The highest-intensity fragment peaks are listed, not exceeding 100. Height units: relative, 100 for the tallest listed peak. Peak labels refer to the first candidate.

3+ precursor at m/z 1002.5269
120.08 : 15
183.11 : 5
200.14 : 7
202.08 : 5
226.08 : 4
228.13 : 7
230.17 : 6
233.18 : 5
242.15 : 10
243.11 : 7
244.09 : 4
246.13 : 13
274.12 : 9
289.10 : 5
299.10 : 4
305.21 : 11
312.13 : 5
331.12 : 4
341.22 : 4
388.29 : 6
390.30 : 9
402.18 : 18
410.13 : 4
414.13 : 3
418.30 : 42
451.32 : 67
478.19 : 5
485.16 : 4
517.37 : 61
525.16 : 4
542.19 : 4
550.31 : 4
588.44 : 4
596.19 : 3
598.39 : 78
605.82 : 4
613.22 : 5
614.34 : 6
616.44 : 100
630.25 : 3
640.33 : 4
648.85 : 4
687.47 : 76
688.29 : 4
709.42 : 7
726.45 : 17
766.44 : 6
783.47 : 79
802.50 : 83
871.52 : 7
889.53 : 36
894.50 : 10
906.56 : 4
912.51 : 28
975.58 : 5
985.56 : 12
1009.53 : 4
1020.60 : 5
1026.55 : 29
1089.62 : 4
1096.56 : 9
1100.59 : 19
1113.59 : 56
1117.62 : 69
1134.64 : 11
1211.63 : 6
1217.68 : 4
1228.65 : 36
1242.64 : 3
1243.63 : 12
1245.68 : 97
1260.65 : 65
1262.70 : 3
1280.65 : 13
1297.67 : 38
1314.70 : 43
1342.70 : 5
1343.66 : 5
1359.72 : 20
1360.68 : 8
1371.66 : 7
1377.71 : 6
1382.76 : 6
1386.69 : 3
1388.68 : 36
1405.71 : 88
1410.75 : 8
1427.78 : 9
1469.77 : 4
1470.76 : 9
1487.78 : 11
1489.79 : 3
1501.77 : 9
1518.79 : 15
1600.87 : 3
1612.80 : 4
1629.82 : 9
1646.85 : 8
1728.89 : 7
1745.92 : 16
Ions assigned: 451.32 (y1); 598.39 (y2); 726.45 (y3); 783.47 (y4); 912.51 (y5); 1026.55 (y6); 1113.59 (y7); 1260.65 (y8); 1359.72 (y9); 1487.78 (y10); 1600.87 (y11); 418.30 (b1); 517.37 (b2); 616.44 (b3); 687.47 (b4); 802.50 (b5); 889.53 (b6); 1117.62 (b8); 1245.68 (b9); 1405.71 (b10); 1518.79 (b11); 1646.85 (b12); 1745.92 (b13); 709.42 (y3-NH3); 766.44 (y4-NH3); 894.50 (y5-H2O); 1009.53 (y6-NH3); 1096.56 (y7-NH3); 1242.64 (y8-H2O); 1243.63 (y8-NH3); 1342.70 (y9-NH3); 1469.77 (y10-H2O); 1470.76 (y10-NH3); 871.52 (b6-H2O); 985.56 (b7-H2O); 1100.59 (b8-NH3); 1228.65 (b9-NH3); 1388.68 (b10-NH3); 1501.77 (b11-NH3); 1629.82 (b12-NH3); 1728.89 (b13-NH3); 390.30 (a1); 588.44 (a3); 1089.62 (a8); 1217.68 (a9); 1377.71 (a10); 200.14 (internal-QV-CO); 202.08 (internal-SN); 226.08 (internal-NE-H2O); 228.13 (internal-QV); 242.15 (internal-IQ); 243.11 (internal-NQ); 244.09 (internal-NE); 246.13 (internal-C[Carbamidomethyl]I-CO); 274.12 (internal-C[Carbamidomethyl]I); 289.10 (internal-QC[Carbamidomethyl]); 331.12 (internal-SNE); 341.22 (internal-IQV); 402.18 (internal-QC[Carbamidomethyl]I); 478.19 (internal-FSNE); 120.08 (imm(F)); 305.21 (whole tag)
Best candidate: [TMTpro]-IVVADSNNQC[Carbamidomethyl]IQVFSNEGQFK[TMTpro]
Probability: 99%
Modified residues: a TMTpro tag on the N-terminus, carbamidomethylation on C10 and a TMTpro tag on K21 | Elemental formula: C119[13C]14H211N31[15N]4O41S | Monoisotopic mass: 3004.5574 Da | Mass error: +0.5 ppm | Explained intensity: 85% | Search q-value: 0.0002 | Protein match: Tripartite motif-containing protein 3 (Trim3, O70277) | Protein positions: 500-520 | Taxon: Rattus norvegicus | Neutral mass: 3004.559 Da

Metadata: The sample originates from Rattus norvegicus. Experimental condition: material: hippocampus; time: aged (70 weeks old at start); tmt mix: ethanol gavage and water gavage rats; fraction: 17. Proteins were cut into peptides with trypsin. Instrument of acquisition: Q Exactive HF.